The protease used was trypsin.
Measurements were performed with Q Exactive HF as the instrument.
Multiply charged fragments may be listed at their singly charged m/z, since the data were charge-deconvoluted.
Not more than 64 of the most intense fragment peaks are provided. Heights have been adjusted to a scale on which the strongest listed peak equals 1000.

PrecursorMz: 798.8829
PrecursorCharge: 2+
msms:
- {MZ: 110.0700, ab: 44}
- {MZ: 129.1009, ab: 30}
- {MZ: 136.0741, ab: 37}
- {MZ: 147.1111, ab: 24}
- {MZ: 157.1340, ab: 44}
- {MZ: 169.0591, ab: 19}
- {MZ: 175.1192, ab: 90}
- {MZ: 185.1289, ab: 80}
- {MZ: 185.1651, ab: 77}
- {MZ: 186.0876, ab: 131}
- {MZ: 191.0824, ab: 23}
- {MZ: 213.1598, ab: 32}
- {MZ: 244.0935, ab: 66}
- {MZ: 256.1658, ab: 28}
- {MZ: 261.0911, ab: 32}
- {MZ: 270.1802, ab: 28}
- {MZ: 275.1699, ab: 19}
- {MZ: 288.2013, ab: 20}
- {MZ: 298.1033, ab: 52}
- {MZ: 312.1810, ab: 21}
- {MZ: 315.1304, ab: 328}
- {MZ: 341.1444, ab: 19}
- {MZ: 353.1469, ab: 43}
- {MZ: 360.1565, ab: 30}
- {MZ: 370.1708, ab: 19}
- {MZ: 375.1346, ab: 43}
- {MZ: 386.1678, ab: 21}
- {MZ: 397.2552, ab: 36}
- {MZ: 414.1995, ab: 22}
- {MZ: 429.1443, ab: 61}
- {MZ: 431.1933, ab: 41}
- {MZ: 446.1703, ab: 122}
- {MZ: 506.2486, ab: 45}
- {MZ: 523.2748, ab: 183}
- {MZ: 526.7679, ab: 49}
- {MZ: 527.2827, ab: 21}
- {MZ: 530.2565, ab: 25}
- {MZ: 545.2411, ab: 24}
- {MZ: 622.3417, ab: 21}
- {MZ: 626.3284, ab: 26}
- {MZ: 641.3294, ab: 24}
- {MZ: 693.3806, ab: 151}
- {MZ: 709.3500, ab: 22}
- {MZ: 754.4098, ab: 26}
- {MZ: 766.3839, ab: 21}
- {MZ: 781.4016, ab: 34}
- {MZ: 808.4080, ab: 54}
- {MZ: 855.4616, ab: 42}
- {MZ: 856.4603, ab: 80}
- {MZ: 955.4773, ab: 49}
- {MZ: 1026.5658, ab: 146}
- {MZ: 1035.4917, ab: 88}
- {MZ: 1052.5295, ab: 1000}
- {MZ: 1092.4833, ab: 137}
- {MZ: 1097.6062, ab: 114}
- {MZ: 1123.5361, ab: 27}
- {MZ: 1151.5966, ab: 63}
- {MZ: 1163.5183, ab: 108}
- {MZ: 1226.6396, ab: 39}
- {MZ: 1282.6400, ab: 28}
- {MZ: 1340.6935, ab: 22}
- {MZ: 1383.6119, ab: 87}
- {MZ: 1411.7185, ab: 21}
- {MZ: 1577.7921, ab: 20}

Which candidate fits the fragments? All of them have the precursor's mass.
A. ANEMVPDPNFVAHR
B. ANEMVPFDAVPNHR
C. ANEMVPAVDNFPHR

Answer: B (ANEMVPFDAVPNHR).

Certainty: confident
Peak labels: y9 1052.5295, b3 315.1304, y4 523.2748, y6 693.3806, b2 186.0876, b4 446.1703, y1 175.1192, internal-NE 244.0935, y10 1151.5966, b4-NH3 429.1443, y7 808.4080, b3-NH3 298.1033, y8 955.4773, y9^2+ 526.7679, y4-NH3 506.2486, H immonium 110.0700, internal-NEM 375.1346, internal-PFDA 431.1933, internal-EM 261.0911, internal-EMV 360.1565, y11 1282.6400, b5 545.2411, y2 312.1810, y5 622.3417, b2-NH3 169.0591